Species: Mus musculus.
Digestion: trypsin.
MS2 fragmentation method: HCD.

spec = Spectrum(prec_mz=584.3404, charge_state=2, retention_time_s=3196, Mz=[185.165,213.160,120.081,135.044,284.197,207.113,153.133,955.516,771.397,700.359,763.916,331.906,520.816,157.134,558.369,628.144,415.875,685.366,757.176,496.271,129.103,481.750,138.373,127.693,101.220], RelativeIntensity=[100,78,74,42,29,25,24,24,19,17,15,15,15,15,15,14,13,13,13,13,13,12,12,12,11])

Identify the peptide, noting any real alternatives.
VLALAGFDVEK[+6.0201], very strong, 99%

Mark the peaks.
{"185.165": "a2", "213.160": "b2", "120.081": "imm(F)", "284.197": "b3", "153.133": "y1", "955.516": "y9", "771.397": "y7", "700.359": "y6", "496.271": "y4"}

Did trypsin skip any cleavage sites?
No missed cleavages.

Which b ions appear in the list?
b2 and b3.

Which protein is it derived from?
Protein LZIC (Lzic, Q8K3C3), residues 177 to 187.

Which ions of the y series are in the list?
y1, y4, y6, y7 and y9.